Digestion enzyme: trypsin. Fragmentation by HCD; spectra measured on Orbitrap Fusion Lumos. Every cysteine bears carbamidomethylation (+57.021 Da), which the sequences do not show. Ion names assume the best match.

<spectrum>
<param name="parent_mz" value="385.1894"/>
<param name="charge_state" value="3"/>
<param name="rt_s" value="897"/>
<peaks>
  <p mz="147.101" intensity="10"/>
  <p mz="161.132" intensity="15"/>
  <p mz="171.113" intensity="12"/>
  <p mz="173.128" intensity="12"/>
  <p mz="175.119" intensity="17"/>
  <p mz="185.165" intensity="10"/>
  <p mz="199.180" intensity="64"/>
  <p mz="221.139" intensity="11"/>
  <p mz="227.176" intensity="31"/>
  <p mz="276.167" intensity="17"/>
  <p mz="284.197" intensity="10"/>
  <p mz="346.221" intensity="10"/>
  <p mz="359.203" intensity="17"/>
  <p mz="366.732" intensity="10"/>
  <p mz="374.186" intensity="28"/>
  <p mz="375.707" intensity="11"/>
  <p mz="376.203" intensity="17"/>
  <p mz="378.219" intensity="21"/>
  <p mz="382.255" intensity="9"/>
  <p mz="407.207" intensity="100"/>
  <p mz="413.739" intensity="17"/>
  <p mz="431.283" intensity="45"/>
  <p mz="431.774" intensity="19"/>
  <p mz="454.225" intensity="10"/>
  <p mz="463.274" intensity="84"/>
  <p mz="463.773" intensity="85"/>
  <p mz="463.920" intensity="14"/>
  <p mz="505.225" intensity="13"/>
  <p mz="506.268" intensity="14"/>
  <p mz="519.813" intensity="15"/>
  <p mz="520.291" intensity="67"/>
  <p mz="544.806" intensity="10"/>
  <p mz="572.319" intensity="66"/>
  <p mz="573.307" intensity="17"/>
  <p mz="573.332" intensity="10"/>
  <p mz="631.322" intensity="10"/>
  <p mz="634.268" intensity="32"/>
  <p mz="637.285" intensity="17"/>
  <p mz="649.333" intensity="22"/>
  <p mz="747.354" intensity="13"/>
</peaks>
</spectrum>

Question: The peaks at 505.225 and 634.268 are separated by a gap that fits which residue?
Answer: They sit 129.043 apart, and that matches glutamate (E) (residue mass 129.043).

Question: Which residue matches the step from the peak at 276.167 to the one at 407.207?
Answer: Delta = 131.040; match: methionine (M) (residue mass 131.040).

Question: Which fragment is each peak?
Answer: y1 = 175.119, y2 = 276.167, y3 = 407.207, y4 = 520.291, y5 = 649.333, b2 = 374.186, b3 = 505.225, b4 = 634.268, b5 = 747.354, y5-H2O = 631.322

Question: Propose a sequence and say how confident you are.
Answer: K(+114.04)MMEIMTR - 0.99